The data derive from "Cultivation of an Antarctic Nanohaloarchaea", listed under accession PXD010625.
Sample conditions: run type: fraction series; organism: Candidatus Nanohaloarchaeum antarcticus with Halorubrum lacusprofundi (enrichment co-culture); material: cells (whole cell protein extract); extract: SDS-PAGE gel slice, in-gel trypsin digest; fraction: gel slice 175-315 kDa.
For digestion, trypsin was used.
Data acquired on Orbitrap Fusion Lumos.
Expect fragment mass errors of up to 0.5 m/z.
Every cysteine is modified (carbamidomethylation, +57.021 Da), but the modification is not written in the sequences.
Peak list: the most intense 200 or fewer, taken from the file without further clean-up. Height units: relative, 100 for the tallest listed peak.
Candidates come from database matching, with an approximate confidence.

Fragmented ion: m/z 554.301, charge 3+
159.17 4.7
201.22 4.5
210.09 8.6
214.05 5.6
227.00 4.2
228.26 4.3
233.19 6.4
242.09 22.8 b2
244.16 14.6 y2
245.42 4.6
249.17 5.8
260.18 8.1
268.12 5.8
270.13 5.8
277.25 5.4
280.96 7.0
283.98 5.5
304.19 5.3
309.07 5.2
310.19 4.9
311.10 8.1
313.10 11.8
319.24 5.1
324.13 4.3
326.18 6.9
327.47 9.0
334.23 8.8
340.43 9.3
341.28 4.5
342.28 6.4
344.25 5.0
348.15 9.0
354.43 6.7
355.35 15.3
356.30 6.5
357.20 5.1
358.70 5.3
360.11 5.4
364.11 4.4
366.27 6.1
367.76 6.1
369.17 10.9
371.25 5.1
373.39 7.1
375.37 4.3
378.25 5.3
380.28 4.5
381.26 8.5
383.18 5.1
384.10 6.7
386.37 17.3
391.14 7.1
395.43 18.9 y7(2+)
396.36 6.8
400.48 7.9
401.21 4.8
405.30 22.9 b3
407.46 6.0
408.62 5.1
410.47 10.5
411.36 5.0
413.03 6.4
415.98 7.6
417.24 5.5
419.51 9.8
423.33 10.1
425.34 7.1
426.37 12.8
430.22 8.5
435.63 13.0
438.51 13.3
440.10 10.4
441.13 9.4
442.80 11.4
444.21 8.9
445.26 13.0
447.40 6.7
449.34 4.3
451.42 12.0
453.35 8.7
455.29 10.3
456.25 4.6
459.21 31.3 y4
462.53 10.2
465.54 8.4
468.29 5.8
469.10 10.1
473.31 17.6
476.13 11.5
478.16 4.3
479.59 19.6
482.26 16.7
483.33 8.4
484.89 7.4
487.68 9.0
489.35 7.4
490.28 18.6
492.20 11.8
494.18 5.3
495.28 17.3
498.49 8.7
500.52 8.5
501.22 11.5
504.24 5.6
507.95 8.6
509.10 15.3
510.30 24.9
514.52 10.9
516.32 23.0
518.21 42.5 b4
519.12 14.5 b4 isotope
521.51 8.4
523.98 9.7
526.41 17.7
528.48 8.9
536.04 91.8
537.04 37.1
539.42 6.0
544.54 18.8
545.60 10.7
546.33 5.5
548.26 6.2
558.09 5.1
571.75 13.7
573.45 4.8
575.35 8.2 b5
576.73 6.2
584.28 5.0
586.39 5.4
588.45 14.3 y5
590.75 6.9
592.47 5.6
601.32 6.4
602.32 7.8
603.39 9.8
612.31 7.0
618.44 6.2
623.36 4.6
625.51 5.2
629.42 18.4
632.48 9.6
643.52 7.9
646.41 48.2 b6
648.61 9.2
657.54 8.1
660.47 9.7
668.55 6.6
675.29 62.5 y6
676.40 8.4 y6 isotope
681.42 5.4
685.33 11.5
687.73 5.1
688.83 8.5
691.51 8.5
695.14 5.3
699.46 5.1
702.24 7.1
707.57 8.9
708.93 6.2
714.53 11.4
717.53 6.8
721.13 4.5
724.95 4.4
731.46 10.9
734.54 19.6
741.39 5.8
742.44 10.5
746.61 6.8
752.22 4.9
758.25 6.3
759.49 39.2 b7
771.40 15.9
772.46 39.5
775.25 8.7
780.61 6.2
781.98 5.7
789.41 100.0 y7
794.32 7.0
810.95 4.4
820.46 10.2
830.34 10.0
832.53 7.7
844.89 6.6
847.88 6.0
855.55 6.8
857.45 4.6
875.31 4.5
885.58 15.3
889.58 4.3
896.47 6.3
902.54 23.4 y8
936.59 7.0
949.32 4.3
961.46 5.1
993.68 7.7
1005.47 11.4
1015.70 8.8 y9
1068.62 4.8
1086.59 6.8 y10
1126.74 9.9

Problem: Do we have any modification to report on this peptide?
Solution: Nope.

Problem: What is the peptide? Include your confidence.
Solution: LQYLGALLNSESQPK
Conf.: 0.99

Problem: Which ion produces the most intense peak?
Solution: m/z 789.41 represents y7, namely the last 7 residues (NSESQPK), charge 1+.